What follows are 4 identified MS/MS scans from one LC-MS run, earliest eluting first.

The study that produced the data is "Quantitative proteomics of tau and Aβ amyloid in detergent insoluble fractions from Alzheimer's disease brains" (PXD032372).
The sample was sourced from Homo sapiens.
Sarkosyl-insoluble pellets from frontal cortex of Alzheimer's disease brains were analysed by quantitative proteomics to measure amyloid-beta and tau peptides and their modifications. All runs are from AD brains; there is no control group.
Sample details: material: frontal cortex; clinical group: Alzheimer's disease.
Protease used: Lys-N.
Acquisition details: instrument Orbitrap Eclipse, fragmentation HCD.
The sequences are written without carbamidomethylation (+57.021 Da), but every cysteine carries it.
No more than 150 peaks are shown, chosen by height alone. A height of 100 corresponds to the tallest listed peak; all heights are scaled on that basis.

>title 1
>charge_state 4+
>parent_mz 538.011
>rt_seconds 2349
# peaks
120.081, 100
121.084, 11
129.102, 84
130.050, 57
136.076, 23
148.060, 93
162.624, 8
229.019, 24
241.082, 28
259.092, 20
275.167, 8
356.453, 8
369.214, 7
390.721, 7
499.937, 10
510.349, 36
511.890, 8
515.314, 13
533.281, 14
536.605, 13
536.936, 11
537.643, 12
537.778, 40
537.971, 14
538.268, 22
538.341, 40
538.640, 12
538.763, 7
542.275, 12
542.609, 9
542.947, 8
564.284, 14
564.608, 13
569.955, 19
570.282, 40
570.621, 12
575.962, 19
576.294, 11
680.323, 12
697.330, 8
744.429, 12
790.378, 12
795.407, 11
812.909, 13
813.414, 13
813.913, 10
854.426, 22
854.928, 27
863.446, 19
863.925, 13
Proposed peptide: KSVTVTQKVEEHEETFEE
Confidence in the match: very likely
Monoisotopic mass: 2148.0223 Da; Organism: Homo sapiens; Precursor neutral mass: 2148.015 Da; Order taken from the database: K1-V5, K8-E14, F16-E17
Labelled peaks:
m/z 148.060: y1
m/z 511.890: y12^3
m/z 515.314: b5
m/z 744.429: b7
m/z 812.909: b14^2
m/z 542.275: b14^3
m/z 863.446: b15^2
m/z 575.962: b15^3
m/z 130.050: y1-H2O
m/z 259.092: y2-H2O
m/z 854.426: b15-H2O^2
m/z 854.928: b15-NH3^2
m/z 120.081: immonium F
m/z 121.084: immonium F iso1
m/z 542.609: b14^3 iso1
m/z 542.947: b14^3 iso2
m/z 576.294: b15^3 iso1
m/z 813.414: b14^2 iso1
m/z 813.913: b14^2 iso2

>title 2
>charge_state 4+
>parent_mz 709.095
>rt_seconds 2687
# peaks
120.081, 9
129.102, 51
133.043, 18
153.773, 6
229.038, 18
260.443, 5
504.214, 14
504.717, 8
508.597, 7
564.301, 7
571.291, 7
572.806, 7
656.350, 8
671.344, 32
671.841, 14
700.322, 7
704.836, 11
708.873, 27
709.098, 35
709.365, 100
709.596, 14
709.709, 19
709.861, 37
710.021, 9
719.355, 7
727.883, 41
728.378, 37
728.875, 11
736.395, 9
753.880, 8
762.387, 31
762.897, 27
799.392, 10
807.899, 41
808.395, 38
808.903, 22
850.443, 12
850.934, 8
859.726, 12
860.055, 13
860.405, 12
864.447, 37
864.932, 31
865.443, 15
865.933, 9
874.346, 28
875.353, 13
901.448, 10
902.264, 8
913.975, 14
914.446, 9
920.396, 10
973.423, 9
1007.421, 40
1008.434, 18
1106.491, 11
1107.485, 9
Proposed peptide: KKSPSEARQDVDLCLVSSCEYKHP
Confidence in the match: very likely
Monoisotopic mass: 2832.3535 Da; Organism: Homo sapiens; Precursor neutral mass: 2832.351 Da; Order taken from the database: S3-D10, V11-D12, S18-P24
Labelled peaks:
m/z 920.396: y7
m/z 1007.421: y8
m/z 504.214: y8^2
m/z 1106.491: y9
m/z 859.726: y22^3
m/z 129.102: b2^2
m/z 564.301: b10^2
m/z 671.344: b12^2
m/z 727.883: b13^2
m/z 807.899: b14^2
m/z 864.447: b15^2
m/z 913.975: b16^2
m/z 799.392: b14-NH3^2
m/z 704.836: prec-NH3^4
m/z 709.098: prec^4
m/z 133.043: immonium C(cam)
m/z 504.717: y8^2 iso1
m/z 671.841: b12^2 iso1
m/z 808.395: b14^2 iso1
m/z 808.903: b14^2 iso2
m/z 860.055: y22^3 iso1
m/z 1107.485: y9 iso1

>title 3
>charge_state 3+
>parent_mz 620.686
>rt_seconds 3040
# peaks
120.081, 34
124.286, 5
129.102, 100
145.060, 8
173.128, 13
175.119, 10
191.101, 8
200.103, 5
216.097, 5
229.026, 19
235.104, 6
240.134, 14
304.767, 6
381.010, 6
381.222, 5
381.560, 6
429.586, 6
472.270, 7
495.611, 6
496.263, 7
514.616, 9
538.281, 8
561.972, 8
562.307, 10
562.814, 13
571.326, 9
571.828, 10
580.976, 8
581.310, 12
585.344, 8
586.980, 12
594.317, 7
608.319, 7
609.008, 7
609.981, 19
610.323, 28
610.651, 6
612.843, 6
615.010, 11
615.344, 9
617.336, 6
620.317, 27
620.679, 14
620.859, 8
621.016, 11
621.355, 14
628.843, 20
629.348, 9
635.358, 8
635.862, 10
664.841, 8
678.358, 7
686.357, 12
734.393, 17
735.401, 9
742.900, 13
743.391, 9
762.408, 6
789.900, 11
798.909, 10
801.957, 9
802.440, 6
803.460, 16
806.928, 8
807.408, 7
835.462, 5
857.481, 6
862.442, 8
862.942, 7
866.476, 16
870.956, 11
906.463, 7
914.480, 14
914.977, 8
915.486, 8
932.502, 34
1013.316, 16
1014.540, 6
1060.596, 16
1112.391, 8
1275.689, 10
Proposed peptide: KETILSQKETIRELTA
Confidence in the match: near certain
Monoisotopic mass: 1859.0364 Da; Organism: Homo sapiens; Precursor neutral mass: 1859.036 Da; Order taken from the database: T3-I4, S6-Q7, T10-L14, T15-A16
Labelled peaks:
m/z 191.101: y2
m/z 803.460: y7
m/z 932.502: y8
m/z 1060.596: y9
m/z 1275.689: y11
m/z 801.957: y14^2
m/z 866.476: y15^2
m/z 472.270: b4
m/z 240.134: b2-H2O
m/z 615.010: prec-NH3^3
m/z 615.344: prec-NH3^3 iso1

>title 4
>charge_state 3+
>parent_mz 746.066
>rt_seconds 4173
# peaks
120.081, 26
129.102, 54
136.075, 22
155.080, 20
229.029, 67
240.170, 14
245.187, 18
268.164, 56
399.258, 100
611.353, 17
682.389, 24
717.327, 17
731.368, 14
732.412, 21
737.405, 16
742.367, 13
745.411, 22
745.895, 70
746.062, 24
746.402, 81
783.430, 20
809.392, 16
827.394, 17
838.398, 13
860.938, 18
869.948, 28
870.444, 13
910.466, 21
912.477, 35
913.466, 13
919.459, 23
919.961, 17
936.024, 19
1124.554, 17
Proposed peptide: KTQGPVATEPDKDQGSVVPGLL
Confidence in the match: very likely
Monoisotopic mass: 2235.1747 Da; Organism: Homo sapiens; Precursor neutral mass: 2235.176 Da; Order taken from the database: K1-V6, P10-D11, K12-V17, P19-G20
Labelled peaks:
m/z 245.187: y2
m/z 399.258: y4
m/z 611.353: b6
m/z 682.389: b7
m/z 783.430: b8
m/z 912.477: b9
m/z 1124.554: b11
m/z 869.948: b17^2
m/z 919.459: b18^2
m/z 860.938: b17-H2O^2
m/z 910.466: b18-H2O^2
m/z 746.062: prec^3
m/z 155.080: GP internal
m/z 268.164: PVA internal
m/z 870.444: b17^2 iso1
m/z 919.961: b18^2 iso1